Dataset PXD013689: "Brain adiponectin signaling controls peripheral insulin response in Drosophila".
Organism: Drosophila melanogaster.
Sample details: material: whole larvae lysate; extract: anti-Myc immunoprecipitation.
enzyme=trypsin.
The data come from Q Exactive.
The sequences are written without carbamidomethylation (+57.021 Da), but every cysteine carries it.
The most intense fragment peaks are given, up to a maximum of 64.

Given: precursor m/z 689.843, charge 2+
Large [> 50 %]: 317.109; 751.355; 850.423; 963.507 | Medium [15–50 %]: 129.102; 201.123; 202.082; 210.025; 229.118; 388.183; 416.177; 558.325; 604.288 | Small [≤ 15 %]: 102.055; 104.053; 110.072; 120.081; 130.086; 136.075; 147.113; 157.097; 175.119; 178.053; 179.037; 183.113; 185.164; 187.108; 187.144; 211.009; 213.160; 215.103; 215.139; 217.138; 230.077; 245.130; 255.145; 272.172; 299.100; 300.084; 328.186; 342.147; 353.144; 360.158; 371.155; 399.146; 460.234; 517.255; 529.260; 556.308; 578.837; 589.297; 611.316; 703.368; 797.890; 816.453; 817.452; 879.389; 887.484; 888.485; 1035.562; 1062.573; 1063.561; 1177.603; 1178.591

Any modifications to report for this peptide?
No, none.

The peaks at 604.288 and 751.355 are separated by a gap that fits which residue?
Between the peaks lies a gap of 147.067, matching phenylalanine (F), for which the residue mass is 147.068.

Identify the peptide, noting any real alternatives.
SNDVIVFSGGMPR (near certain)

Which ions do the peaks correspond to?
m/z 104.053: M immonium
m/z 120.081: F immonium
m/z 175.119: y1
m/z 185.164: internal VI-CO
m/z 187.108: internal DV-CO
m/z 202.082: b2
m/z 213.160: internal VI
m/z 215.103: internal DV
m/z 230.077: internal ND
m/z 255.145: y2-NH3
m/z 272.172: y2
m/z 299.100: b3-H2O
m/z 300.084: b3-NH3
m/z 317.109: b3
m/z 328.186: internal DVI
m/z 388.183: a4
m/z 399.146: b4-NH3
m/z 416.177: b4
m/z 460.234: y4
m/z 517.255: y5
m/z 529.260: b5
m/z 604.288: y6
m/z 751.355: y7
m/z 850.423: y8
m/z 963.507: y9
m/z 1062.573: y10
m/z 1177.603: y11

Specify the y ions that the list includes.
y1, y2, y4, y5, y6, y7, y8, y9, y10 and y11.

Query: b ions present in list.
b2, b3, b4 and b5.

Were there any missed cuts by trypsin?
None present.